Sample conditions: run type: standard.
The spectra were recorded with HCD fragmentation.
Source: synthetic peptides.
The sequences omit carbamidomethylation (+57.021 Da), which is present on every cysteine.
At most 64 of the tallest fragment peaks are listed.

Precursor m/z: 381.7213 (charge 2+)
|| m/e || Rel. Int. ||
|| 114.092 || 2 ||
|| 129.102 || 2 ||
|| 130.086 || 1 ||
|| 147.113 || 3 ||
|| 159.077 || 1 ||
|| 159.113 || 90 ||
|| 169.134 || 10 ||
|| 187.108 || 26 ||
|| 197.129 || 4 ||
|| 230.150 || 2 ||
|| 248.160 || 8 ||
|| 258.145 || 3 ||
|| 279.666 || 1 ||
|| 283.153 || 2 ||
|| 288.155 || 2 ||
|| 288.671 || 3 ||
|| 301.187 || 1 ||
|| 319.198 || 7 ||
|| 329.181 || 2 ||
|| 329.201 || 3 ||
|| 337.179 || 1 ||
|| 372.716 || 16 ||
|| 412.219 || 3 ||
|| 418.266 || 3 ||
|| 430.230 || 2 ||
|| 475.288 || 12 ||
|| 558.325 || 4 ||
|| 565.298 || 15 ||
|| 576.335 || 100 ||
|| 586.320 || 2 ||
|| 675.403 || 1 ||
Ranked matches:
#1 SVTGVATK 0.99
Formula: C32H59N9O12; Monoisotopic mass: 761.4283 Da; Precursor error: -0.4 ppm; Explained intensity: 88%; Measured neutral mass: 761.428 Da
Annotation:
  576.335 y6
  159.113 a2
  187.108 b2
  372.716 precursor-18(2+)
  475.288 y5
  248.160 y2
  319.198 y3
  558.325 y6-18
  258.145 int. VTG
  147.113 y1
  288.671 y6(2+)
  418.266 y4
  329.201 y7-18(2+)
  129.102 y1-18
  329.181 int. TGVA
  288.155 b3
  230.150 y2-18
  130.086 y1-17
  301.187 y3-18
  279.666 y6-18(2+)
  675.403 y7
  159.077 int. TG